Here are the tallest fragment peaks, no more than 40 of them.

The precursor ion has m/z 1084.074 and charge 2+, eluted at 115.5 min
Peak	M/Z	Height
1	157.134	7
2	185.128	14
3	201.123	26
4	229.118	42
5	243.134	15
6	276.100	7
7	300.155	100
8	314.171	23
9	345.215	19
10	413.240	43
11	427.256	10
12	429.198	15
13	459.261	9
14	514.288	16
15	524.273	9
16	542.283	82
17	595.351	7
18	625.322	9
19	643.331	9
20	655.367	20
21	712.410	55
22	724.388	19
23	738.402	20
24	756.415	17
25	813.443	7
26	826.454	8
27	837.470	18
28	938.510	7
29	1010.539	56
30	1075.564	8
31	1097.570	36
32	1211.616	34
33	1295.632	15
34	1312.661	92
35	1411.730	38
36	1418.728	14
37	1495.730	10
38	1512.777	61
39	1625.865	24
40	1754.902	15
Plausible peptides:
1. DIALEITVTNSPSNPRNPTK (prob. 99%)
Molecular formula: C92H155N27O33; Backbone bonds with an ion: 14 of 19; Protein: Integrin alpha-6 (ITGA6, P23229); Position in protein: 710-729; Protein's organism: Homo sapiens; Residues the ladder does not order: D1-I2, P12-S13, P15-R16, P18-K20
Annotated peaks: 345.215 is y(3) +PTK | 459.261 is y(4) +N | 712.410 is y(6) +PR | 826.454 is y(7) +N | 1010.539 is y(9) +PS | 1097.570 is y(10) +S | 1211.616 is y(11) +N | 1312.661 is y(12) +T | 1411.730 is y(13) +V | 1512.777 is y(14) +T | 1625.865 is y(15) +I | 813.443 is y(15) 2+ | 1754.902 is y(16) +E | 229.118 is b(2) +DI | 300.155 is b(3) +A | 413.240 is b(4) +L | 542.283 is b(5) +E | 655.367 is b(6) +I | 756.415 is b(7) +T | 1295.632 is y(12)-NH3 | 524.273 is b(5)-H2O | 738.402 is b(7)-H2O | 837.470 is b(8)-H2O | 201.123 is a(2) | 514.288 is a(5) | 1075.564 is p-NH3 2+ | 157.134 is int. IA-CO | 185.128 is int. IA | 243.134 is int. LE | 314.171 is int. ALE | 427.256 is int. IALE

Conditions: Sampled organism(s): Homo sapiens. Experimental condition: material: cell line; strain: OVCAR5. Enzyme: trypsin. The fragments were produced by HCD.